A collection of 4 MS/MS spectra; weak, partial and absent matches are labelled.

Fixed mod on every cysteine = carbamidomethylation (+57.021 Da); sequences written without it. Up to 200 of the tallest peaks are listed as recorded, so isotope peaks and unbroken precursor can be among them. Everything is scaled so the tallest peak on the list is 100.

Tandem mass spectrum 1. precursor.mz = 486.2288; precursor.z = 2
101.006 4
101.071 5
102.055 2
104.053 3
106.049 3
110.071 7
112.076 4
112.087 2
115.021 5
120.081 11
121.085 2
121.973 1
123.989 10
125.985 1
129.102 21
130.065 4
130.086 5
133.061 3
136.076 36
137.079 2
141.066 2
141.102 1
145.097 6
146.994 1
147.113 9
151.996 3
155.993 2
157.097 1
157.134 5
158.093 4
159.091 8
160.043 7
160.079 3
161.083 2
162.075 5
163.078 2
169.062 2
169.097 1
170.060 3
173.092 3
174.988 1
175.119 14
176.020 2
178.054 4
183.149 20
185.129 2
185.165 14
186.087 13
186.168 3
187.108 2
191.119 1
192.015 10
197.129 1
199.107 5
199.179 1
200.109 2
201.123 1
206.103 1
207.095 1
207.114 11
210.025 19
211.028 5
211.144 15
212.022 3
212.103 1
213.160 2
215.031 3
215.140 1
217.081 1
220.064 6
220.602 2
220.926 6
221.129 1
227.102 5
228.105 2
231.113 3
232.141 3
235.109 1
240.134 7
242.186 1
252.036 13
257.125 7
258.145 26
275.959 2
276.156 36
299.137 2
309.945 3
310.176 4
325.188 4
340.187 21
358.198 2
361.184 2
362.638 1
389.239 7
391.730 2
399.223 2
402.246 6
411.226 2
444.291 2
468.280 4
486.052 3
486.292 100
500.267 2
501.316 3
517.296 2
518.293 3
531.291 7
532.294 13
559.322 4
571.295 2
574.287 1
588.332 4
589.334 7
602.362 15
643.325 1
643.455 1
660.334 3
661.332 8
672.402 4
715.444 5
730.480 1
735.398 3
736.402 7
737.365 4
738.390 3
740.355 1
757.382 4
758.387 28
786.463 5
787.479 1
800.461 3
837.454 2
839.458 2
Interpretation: AYYYTYK - tentative, 40%
Interpreted peaks: y1-H2O at 129.102, y1-NH3 at 130.086, imm. Y at 136.076, imm. Y iso1 at 137.079, y1 at 147.113, a2 at 207.114, b2 at 235.109, y2 at 310.176, y3 at 411.226, y4 at 574.287, y5 at 737.365

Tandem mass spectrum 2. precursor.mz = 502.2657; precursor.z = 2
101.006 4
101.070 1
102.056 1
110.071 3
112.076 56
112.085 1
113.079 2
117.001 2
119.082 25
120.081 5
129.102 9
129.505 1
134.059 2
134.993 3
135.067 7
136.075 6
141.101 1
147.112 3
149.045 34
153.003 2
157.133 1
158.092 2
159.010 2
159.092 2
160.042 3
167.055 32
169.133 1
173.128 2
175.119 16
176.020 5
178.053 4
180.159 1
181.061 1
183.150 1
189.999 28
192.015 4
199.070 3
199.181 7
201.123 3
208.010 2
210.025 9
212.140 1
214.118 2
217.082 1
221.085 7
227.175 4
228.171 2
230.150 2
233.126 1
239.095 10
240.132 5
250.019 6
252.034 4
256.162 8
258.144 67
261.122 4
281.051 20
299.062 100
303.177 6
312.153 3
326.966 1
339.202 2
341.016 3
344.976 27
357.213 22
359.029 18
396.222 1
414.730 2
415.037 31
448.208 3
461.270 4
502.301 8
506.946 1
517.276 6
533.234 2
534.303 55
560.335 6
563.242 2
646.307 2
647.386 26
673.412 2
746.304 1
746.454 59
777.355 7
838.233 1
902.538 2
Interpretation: LLMLDDQR - tentative, 60%
Interpreted peaks: imm. Q at 101.070, imm. R-NH3 at 112.085, y1-NH3 at 158.092, y1 at 175.119, a2 at 199.181, b2 at 227.175, y2 at 303.177, y4 at 533.234, y6 at 777.355

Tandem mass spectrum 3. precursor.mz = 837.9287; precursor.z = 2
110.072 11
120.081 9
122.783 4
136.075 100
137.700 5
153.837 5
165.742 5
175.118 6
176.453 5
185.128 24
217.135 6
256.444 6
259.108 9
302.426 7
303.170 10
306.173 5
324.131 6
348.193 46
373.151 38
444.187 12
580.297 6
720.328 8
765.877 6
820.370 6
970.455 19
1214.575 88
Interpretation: LAYLPFGGFEYLER - good, 85%
Intensity explained: 66%
Backbone bonds with an ion: 6 of 13
Order taken from the database: L1-A2, P5-F6, G7-E10, Y11-E13
Interpreted peaks: imm. F at 120.081, imm. Y at 136.075, y1 at 175.118, b2 at 185.128, b3 at 348.193, y4 at 580.297, y8 at 970.455, y10 at 1214.575

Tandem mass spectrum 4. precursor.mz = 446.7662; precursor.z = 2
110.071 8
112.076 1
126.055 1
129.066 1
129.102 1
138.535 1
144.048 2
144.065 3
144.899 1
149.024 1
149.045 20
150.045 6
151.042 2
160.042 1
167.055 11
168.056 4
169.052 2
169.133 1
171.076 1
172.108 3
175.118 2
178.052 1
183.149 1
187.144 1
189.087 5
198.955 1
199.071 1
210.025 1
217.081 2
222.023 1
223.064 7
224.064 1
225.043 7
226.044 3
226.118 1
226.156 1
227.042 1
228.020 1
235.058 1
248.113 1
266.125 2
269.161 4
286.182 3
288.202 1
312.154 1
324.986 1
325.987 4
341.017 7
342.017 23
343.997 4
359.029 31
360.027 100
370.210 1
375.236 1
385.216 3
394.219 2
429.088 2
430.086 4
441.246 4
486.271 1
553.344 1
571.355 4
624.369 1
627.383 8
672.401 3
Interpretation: unassigned

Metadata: The digest was prepared with trypsin. Mass spectrometer: Orbitrap Fusion. Fragments with a clear isotope pattern were recalculated as singly charged ions.